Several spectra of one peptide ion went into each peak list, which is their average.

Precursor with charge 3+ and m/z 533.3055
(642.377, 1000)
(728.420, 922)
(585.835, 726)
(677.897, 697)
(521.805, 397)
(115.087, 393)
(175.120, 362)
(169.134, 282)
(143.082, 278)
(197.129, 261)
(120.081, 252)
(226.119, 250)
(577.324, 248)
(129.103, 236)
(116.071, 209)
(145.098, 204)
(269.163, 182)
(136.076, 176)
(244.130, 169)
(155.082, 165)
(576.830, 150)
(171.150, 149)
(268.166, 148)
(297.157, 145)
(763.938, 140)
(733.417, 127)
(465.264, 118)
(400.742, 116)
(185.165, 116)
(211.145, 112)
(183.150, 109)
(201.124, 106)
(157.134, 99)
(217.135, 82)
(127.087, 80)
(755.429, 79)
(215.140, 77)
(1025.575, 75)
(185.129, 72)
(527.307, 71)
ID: AATALQLEQVLRER
Confidence: confident
Formula: C68H120N22O22; Calculated monoisotopic mass: 1596.8948 Da; Backbone bonds with an ion: 10 of 13; Protein: RNA polymerase-associated protein RapA (rapA, P60240); Position in protein: 513-526; Organism: Escherichia coli
Explained peaks:
- a2, 115.09
- b2, 143.08
- internal-AL-CO, 157.13
- y1, 175.12
- internal-AL, 185.13
- b3-H2O, 226.12
- b3, 244.13
- b4-H2O, 297.16
- y6(2+), 400.74
- y7(2+), 465.26
- y8(2+), 521.81
- precursor-H2O(3+), 527.31
- y9-H2O(2+), 576.83
- y9-NH3(2+), 577.32
- y9(2+), 585.84
- y10(2+), 642.38
- y11(2+), 677.90
- y12(2+), 728.42
- y13-NH3(2+), 755.43
- y13(2+), 763.94
- b10, 1025.58

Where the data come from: The specimen is from Escherichia coli. The peptide ions were fragmented by HCD.